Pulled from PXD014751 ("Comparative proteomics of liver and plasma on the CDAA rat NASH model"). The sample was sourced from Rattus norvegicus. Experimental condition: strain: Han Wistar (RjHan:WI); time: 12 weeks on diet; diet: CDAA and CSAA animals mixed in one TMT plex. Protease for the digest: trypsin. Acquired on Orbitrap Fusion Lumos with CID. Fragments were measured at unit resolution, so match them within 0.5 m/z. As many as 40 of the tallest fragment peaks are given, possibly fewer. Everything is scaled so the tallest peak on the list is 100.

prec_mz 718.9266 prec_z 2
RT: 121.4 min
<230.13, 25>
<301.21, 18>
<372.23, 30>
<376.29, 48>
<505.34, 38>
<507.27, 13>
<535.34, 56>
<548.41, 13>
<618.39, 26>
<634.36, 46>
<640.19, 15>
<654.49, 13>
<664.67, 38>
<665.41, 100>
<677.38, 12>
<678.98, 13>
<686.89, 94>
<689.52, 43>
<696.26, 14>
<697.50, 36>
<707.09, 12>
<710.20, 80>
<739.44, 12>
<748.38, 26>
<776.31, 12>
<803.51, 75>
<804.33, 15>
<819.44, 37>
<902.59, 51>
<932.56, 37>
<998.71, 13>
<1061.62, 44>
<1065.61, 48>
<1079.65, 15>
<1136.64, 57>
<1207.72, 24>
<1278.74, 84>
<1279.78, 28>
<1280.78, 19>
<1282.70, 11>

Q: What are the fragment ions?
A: 301.21 b1 | 372.23 b2 | 376.29 y1 | 505.34 y2 | 507.27 a3 | 535.34 b3 | 618.39 y3 | 634.36 b4 | 689.52 y4 | 710.20 parent-H2O++ | 748.38 b5 | 803.51 y5 | 804.33 y5 isotope | 819.44 b6 | 902.59 y6 | 932.56 b7 | 1061.62 b8 | 1065.61 y7 | 1136.64 y8

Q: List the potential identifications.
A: (+229.16)-AAYVNAIEK(+229.16) 99%

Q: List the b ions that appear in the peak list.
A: b1, b2, b3, b4, b5, b6, b7 and b8.

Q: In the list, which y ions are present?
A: y1, y2, y3, y4, y5, y6, y7 and y8.

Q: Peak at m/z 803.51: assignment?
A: The m/z 803.51 peak is y5, meaning the last 5 residues (NAIEK), charge 1+.